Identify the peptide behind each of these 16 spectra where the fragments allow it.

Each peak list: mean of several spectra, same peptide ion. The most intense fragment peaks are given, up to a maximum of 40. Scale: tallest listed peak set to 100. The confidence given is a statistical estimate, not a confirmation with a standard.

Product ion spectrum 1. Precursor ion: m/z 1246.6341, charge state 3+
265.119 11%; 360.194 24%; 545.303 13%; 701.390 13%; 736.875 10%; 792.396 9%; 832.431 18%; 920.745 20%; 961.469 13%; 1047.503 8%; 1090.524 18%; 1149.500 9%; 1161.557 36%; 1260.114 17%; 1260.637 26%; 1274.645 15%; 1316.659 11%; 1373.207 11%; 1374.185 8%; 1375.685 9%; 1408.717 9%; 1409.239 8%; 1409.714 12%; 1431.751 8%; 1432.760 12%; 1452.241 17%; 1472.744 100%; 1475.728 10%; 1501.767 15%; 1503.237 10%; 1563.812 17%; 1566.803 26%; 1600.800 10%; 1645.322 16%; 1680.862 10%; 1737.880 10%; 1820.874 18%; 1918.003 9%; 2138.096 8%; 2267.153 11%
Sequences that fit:
* YTLAGTEVSALLGRMPSAVGYQPTLAEEMGVLQER (99%)
Molecular formula: C163H265N43O53S2
Labelled peaks:
  545.303 y4+
  701.390 y6+
  832.431 y7+
  961.469 y8+
  1090.524 y9+
  1161.557 y10+
  1274.645 y11+
  1375.685 y12+
  1472.744 y13+
  736.875 y13++
  1600.800 y14+
  1820.874 y16+
  1260.114 y23++
  1316.659 y24++
  1373.207 y25++
  1408.717 y26++
  1452.241 y27++
  1501.767 y28++
  1645.322 y31++
  1680.862 y32++
  265.119 b2+
  1432.760 b14+
  1563.812 b15+
  1918.003 b19+
  2138.096 b21+
  792.396 y14-NH3++
  360.194 b3-H2O+
  1409.239 y26++ isotope

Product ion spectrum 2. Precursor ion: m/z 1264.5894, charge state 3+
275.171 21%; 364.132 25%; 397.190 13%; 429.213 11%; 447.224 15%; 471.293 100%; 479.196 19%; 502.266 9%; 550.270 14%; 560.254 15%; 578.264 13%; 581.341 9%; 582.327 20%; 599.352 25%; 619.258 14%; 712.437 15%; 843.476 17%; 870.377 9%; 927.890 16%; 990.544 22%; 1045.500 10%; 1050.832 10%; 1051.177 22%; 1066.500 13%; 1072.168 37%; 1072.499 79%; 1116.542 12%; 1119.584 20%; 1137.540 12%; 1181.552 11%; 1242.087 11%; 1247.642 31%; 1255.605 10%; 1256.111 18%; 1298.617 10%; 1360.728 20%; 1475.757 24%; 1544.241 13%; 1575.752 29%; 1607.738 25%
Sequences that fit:
* YSMPVPM[Oxidation]M[Oxidation]NIINGGEHADNNVDIQEFMIQPVGAK (90%)
Molecular formula: C163H255N43O53S4
Labelled peaks:
  275.171 y3+
  471.293 y5+
  599.352 y6+
  712.437 y7+
  843.476 y8+
  990.544 y9+
  1119.584 y10+
  1247.642 y11+
  1360.728 y12+
  1475.757 y13+
  1242.087 y23++
  1298.617 y24++
  1607.738 y29++
  1137.540 y31+++
  479.196 b4+
  578.264 b5+
  582.327 y6-NH3+
  1575.752 y29-CH4SO++
  364.132 b3-H2O+
  560.254 b5-H2O+
  550.270 a5+
  619.258 int(PM[Oxidation]M[Oxidation]NI)

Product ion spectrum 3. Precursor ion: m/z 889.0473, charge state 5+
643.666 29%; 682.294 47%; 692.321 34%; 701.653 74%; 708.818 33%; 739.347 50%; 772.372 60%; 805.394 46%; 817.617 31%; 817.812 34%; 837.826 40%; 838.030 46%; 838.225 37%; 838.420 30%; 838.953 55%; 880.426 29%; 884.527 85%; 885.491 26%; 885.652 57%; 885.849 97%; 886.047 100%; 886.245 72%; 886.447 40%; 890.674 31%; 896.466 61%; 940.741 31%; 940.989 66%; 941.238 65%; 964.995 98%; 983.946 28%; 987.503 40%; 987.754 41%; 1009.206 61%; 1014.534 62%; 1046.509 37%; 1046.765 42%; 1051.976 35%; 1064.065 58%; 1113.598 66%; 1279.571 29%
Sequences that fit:
* WATHGEPSEVNAHPHVSEHIVVVHN[Deamidated]GIIENHEPLREELK (85%)
Molecular formula: C196H298N58O61
Labelled peaks:
  884.527 y7+
  838.953 y14++
  896.466 y15++
  964.995 y16++
  643.666 y16+++
  1014.534 y17++
  1064.065 y18++
  1113.598 y19++
  1009.206 y26+++
  682.294 b6+
  1279.571 b12+
  708.818 b13++
  1051.976 b19++
  701.653 b19+++
  739.347 b20+++
  772.372 b21+++
  805.394 b22+++
  838.420 b23+++

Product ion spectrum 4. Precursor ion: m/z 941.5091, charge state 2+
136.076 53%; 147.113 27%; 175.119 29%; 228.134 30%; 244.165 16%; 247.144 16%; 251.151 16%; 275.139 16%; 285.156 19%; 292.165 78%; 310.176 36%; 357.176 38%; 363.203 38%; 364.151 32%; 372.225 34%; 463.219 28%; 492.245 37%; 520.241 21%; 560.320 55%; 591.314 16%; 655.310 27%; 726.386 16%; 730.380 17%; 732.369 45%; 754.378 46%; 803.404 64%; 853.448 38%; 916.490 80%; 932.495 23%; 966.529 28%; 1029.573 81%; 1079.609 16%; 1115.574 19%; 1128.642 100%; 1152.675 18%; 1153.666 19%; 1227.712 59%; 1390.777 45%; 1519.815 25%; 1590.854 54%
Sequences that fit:
* YKAEYVVILAGDHIYK (99%)
Molecular formula: C90H136N20O24
Labelled peaks:
  147.113 y1+
  310.176 y2+
  560.320 y4+
  732.369 y6+
  803.404 y7+
  916.490 y8+
  1029.573 y9+
  1128.642 y10+
  1227.712 y11+
  1390.777 y12+
  1519.815 y13+
  1590.854 y14+
  292.165 b2+
  363.203 b3+
  492.245 b4+
  655.310 b5+
  754.378 b6+
  853.448 b7+
  966.529 b8+
  1079.609 b9+
  730.380 b13++
  275.139 b2-NH3+
  726.386 a6+
  251.151 int(HI)
  357.176 int(LAGD)
  364.151 int(AEY)
  463.219 int(AEYV)
  136.076 immonium Y

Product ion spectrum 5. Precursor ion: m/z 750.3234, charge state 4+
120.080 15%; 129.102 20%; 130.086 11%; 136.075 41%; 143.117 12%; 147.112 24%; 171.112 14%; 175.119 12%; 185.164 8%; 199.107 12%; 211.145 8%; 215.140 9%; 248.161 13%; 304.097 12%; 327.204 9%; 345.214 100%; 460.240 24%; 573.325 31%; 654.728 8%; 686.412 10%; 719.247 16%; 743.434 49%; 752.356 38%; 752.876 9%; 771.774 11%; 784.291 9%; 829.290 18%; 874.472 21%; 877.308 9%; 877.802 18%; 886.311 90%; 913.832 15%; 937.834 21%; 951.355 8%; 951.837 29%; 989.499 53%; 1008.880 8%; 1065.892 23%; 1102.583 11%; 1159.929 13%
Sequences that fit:
* GGDGNYGYNAATEEYGNM[Oxidation]IDM[Oxidation]GILDPTK (90%)
Molecular formula: C126H188N32O49S2
Labelled peaks:
  147.112 y1+
  248.161 y2+
  345.214 y3+
  460.240 y4+
  573.325 y5+
  686.412 y6+
  743.434 y7+
  784.291 b8+
  129.102 y1-H2O+
  130.086 y1-NH3+
  327.204 y3-H2O+
  951.355 b10-H2O+
  136.075 immonium Y

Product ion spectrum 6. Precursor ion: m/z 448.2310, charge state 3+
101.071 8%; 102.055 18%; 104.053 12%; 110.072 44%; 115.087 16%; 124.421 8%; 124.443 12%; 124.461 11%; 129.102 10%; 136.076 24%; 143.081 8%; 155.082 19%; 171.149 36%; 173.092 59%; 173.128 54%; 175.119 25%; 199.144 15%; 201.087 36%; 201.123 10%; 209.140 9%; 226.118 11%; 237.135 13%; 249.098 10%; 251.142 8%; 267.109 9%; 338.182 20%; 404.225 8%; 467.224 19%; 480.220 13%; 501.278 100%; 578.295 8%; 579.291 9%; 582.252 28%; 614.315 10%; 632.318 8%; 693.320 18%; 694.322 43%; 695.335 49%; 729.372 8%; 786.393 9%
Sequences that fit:
* VVAATDGPMPQTR (99%)
Molecular formula: C56H95N17O19S
Labelled peaks:
  175.119 y1+
  404.225 y3+
  501.278 y4+
  251.142 y4++
  632.318 y5+
  729.372 y6+
  786.393 y7+
  199.144 b2+
  614.315 b7+
  171.149 a2+
  101.071 immonium Q
  104.053 immonium M

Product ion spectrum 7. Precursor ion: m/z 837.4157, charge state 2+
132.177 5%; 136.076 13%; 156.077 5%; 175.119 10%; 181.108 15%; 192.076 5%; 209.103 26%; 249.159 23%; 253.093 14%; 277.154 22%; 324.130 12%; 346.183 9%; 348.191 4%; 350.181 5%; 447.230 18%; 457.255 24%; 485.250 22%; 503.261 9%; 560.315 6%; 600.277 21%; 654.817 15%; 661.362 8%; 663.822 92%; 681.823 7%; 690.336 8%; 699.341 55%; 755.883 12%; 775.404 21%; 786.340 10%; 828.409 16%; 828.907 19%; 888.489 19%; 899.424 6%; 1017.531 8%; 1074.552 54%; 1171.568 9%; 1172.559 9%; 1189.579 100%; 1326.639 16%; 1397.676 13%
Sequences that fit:
* YLAHN[Deamidated]GEINTITGNR (99%)
Molecular formula: C71H112N22O25
Labelled peaks:
  175.119 y1+
  346.183 y3+
  447.230 y4+
  560.315 y5+
  661.362 y6+
  775.404 y7+
  888.489 y8+
  1017.531 y9+
  1074.552 y10+
  1189.579 y11+
  1326.639 y12+
  663.822 y12++
  1397.676 y13+
  699.341 y13++
  755.883 y14++
  277.154 b2+
  348.191 b3+
  485.250 b4+
  600.277 b5+
  786.340 b7+
  899.424 b8+
  1171.568 y11-H2O+
  1172.559 y11-NH3+
  654.817 y12-H2O++
  690.336 y13-H2O++
  249.159 a2+
  457.255 a4+
  828.409 parent-H2O++
  828.907 parent-NH3++
  181.108 int(AH-CO)
  209.103 int(AH)
  253.093 int(HN[Deamidated])
  324.130 int(AHN[Deamidated])
  136.076 immonium Y

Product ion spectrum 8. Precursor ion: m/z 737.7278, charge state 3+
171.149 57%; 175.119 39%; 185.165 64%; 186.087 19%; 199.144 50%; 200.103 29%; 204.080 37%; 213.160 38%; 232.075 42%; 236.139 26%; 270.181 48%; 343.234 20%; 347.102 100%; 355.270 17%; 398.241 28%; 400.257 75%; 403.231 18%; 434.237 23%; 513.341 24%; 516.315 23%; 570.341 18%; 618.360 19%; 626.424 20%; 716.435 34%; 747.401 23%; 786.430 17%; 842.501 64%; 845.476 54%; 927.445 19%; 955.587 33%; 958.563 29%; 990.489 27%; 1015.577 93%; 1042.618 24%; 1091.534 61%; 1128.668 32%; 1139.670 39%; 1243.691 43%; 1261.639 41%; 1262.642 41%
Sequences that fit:
* VVAQVTGMGDNPSLSELIGPVK (99%)
Molecular formula: C96H163N25O32S
Labelled peaks:
  343.234 y3+
  400.257 y4+
  513.341 y5+
  626.424 y6+
  842.501 y8+
  955.587 y9+
  1042.618 y10+
  1139.670 y11+
  570.341 y11++
  199.144 b2+
  270.181 b3+
  398.241 b4+
  618.360 y12-H2O++
  171.149 a2+

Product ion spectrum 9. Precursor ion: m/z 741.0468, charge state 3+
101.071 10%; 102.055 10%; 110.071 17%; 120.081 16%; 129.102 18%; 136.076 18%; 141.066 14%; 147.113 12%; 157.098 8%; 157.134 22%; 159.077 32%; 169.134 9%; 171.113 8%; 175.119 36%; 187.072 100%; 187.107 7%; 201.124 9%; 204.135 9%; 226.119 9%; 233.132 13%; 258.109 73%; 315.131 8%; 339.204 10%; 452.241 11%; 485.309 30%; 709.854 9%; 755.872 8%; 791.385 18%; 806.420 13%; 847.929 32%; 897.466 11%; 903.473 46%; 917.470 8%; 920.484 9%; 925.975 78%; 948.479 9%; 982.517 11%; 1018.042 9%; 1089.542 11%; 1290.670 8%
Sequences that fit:
* GEAIGVIAAQSIGEPGTQLTMR and a sodium ion in place of a proton (+21.982 Da), position not fixed by the fragments (90%)
Labelled peaks:
  175.119 y1+
  806.420 y7+
  903.473 y8+
  452.241 y8++
  755.872 y14++
  791.385 y15++
  847.929 y16++
  897.466 y17++
  925.975 y18++
  982.517 y19++
  1018.042 y20++
  187.072 b2+
  258.109 b3+
  917.470 y18-NH3++
  159.077 a2+
  129.102 int(GV-CO)
  157.098 int(GV)
  171.113 int(IG)
  201.124 int(SI)
  101.071 immonium Q
  102.055 immonium E

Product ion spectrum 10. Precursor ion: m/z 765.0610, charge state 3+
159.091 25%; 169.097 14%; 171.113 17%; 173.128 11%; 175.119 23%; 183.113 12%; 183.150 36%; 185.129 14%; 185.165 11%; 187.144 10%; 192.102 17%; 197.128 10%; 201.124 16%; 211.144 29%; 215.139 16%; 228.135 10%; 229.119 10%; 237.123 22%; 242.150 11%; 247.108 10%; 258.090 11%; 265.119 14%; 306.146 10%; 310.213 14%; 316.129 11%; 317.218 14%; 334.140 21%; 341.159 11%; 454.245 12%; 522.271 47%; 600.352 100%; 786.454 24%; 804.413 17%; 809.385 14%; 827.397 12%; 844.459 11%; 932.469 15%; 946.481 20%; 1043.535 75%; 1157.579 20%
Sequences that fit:
* YTSVSAFAPIVNPC[Carbamidomethyl]SVPWGIK (90%)
Molecular formula: C107H161N25O29S
Labelled peaks:
  317.218 y3+
  600.352 y5+
  786.454 y7+
  946.481 y8+
  1043.535 y9+
  522.271 y9++
  1157.579 y10+
  265.119 b2+
  827.397 b8+
  247.108 b2-H2O+
  334.140 b3-H2O+
  809.385 b8-H2O+
  237.123 a2+
  169.097 int(AP)
  171.113 int(GI)
  183.150 int(PI-CO)
  197.128 int(VP)
  211.144 int(PI)
  258.090 int(PC[Carbamidomethyl])
  306.146 int(SAF)
  310.213 int(PIV)
  341.159 int(PWG)
  454.245 int(PWGI)
  159.091 immonium W

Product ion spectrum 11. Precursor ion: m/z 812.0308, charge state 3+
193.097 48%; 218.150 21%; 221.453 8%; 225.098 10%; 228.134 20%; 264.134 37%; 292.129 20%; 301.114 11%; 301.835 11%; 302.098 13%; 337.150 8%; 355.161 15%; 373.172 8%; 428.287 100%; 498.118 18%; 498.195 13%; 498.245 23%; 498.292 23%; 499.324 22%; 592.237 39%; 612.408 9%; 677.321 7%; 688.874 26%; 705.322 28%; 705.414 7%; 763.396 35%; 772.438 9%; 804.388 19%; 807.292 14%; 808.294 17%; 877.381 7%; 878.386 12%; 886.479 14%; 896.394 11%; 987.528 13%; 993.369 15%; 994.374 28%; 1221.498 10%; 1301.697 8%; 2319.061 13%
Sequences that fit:
* YAGQDIVSNAS[Phospho]C[Carbamidomethyl]TTNC[Carbamidomethyl]LAPLAK (45%)
* YAGQDIVS[Phospho]NASC[Carbamidomethyl]TTNC[Carbamidomethyl]LAPLAK (25%)
* YAGQDIVSNASC[Carbamidomethyl]T[Phospho]TNC[Carbamidomethyl]LAPLAK (15%)
Labelled peaks, taking the likeliest candidate:
  218.150 y2+
  428.287 y4+
  499.324 y5+
  612.408 y6+
  772.438 y7+
  886.479 y8+
  987.528 y9+
  292.129 b3+
  264.134 a3+
  301.114 int(GQD)

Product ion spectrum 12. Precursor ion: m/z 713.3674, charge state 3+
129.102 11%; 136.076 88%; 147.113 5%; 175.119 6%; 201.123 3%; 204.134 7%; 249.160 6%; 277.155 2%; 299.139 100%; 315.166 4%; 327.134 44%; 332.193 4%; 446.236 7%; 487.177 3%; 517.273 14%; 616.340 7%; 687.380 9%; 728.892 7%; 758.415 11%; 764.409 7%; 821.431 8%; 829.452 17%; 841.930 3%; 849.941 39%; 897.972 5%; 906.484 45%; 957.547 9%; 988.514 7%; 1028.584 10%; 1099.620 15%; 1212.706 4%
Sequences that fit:
* YYLGNADEIAAKAAAVANQGK (99%)
Molecular formula: C94H148N26O31
Labelled peaks:
  147.113 y1+
  204.134 y2+
  332.193 y3+
  446.236 y4+
  517.273 y5+
  616.340 y6+
  687.380 y7+
  758.415 y8+
  829.452 y9+
  957.547 y10+
  1028.584 y11+
  1099.620 y12+
  1212.706 y13+
  728.892 y15++
  764.409 y16++
  821.431 y17++
  849.941 y18++
  906.484 y19++
  327.134 b2+
  129.102 y1-H2O+
  315.166 y3-NH3+
  897.972 y19-NH3++
  299.139 a2+
  249.160 int(YL-CO)
  277.155 int(YL)
  136.076 immonium Y

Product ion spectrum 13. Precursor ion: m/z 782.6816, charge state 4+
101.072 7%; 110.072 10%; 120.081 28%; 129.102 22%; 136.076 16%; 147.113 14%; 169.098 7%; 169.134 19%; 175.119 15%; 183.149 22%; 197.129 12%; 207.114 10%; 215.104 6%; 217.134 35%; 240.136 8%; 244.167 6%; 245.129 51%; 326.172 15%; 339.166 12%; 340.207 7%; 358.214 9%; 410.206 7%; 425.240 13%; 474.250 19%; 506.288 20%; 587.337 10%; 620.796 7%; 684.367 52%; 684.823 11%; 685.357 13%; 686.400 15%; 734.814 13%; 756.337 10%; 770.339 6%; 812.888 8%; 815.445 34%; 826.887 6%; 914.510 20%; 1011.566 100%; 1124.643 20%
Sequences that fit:
* FIC[Carbamidomethyl]IADASKQVDILGKFPLPVEVIPMAR (90%)
Molecular formula: C144H235N35O38S2
Labelled peaks:
  175.119 y1+
  474.250 y4+
  587.337 y5+
  686.400 y6+
  815.445 y7+
  914.510 y8+
  1011.566 y9+
  506.288 y9++
  1124.643 y10+
  326.172 int(PVE)
  358.214 int(FPL)
  425.240 int(PVEV)
  101.072 immonium Q
  120.081 immonium F

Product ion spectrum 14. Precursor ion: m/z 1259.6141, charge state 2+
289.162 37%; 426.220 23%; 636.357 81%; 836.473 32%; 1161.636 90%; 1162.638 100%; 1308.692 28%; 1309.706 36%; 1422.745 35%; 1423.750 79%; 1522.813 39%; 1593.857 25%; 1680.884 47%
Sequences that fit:
* YSDNGSTLSAVN[Deamidated]FPEVSLPLHGGR (90%)
Molecular formula: C110H168N30O38
Labelled peaks:
  289.162 y3+
  426.220 y4+
  636.357 y6+
  836.473 y8+
  1161.636 y11+
  1308.692 y12+
  1423.750 y13+
  1522.813 y14+
  1593.857 y15+
  1680.884 y16+
  1162.638 y11+ isotope
  1309.706 y12+ isotope

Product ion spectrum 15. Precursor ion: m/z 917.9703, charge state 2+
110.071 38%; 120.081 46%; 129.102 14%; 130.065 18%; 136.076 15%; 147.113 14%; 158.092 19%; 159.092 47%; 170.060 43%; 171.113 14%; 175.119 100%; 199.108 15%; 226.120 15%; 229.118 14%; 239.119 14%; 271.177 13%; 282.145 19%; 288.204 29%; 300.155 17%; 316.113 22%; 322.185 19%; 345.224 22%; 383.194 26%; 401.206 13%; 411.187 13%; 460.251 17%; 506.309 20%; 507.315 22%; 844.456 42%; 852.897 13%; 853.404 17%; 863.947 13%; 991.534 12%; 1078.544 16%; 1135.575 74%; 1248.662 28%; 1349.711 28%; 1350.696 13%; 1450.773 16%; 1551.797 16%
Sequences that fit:
* WPTTTIGSFPQTTEIR (99%)
Molecular formula: C83H127N21O26
Labelled peaks:
  175.119 y1+
  288.204 y2+
  844.456 y7+
  991.534 y8+
  1078.544 y9+
  1135.575 y10+
  1248.662 y11+
  1349.711 y12+
  1450.773 y13+
  1551.797 y14+
  158.092 y1-NH3+
  271.177 y2-NH3+
  171.113 int(IG)
  199.108 int(PT)
  226.120 int(PQ)
  282.145 int(PTT-H2O)
  300.155 int(PTT)
  401.206 int(PTTT)
  120.081 immonium F
  159.092 immonium W
  1350.696 y12+ isotope

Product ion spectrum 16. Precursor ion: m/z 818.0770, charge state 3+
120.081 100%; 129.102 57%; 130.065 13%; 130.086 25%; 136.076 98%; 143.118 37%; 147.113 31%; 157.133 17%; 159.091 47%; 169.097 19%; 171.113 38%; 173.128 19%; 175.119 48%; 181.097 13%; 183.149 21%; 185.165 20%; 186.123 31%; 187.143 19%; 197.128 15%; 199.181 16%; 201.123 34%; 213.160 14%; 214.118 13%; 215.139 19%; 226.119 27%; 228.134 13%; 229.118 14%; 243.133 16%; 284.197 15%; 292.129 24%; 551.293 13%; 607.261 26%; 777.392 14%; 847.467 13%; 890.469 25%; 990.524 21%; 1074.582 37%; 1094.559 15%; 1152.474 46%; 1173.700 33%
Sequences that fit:
* YQELKDIIAILGMDELSEEDK (90%)
Molecular formula: C107H174N24O39S
Labelled peaks:
  147.113 y1+
  607.261 y5+
  1152.474 y10+
  292.129 b2+
  777.392 b6+
  890.469 b7+
  1074.582 b9+
  129.102 y1-H2O+
  130.086 y1-NH3+
  284.197 int(ILG)
  136.076 immonium Y

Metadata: The sample under study is from Escherichia coli. Peptides were fragmented with HCD.